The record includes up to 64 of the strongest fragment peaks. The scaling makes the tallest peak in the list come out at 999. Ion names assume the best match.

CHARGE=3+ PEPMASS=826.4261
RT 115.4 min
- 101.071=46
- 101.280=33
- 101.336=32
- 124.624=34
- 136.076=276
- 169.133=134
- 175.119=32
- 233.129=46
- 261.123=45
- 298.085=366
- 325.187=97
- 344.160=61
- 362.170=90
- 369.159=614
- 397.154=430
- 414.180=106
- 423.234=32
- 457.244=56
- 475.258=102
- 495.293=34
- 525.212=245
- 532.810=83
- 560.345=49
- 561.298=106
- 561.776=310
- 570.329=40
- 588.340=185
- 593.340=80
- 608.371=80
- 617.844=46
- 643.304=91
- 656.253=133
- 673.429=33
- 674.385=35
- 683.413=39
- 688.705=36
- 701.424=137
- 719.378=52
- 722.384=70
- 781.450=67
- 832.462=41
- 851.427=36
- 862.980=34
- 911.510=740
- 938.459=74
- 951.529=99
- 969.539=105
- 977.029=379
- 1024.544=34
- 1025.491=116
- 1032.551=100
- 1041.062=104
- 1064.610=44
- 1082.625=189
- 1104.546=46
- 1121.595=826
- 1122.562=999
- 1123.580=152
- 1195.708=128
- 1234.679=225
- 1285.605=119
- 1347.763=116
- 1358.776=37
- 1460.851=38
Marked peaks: 101.071: imm Q | 136.076: imm Y | 175.119: y(1) | 233.129: internal-PY-CO | 261.123: internal-PY | 298.085: b(3) | 325.187: internal-PVQ | 344.160: internal-PYT-H2O | 362.170: internal-PYT | 369.159: a(4) | 397.154: b(4) | 423.234: y(3) | 475.258: internal-PYTL | 525.212: b(5) | 561.298: y(10)++ | 588.340: internal-PYTLL | 593.340: y(5) | 617.844: y(11)++ | 656.253: b(6) | 674.385: y(12)++ | 701.424: internal-PYTLLL | 722.384: y(6) | 781.450: y(14)++ | 832.462: y(7)-H2O | 862.980: y(15)++ | 911.510: y(16)++ | 977.029: y(17)++ | 1024.544: y(9) | 1032.551: y(18)-NH3++ | 1041.062: y(18)++ | 1121.595: y(10) | 1234.679: y(11) | 1347.763: y(12) | 1460.851: y(13)
Candidate sequences:
  C(+39.99)GPVQMPYTLLLPSSKEGLTFR, 70%
Neutral mass: 2476.256 Da

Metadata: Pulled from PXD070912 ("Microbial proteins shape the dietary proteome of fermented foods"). Peptides were produced with trypsin as the protease. Acquired on Orbitrap Exploris 480 with HCD.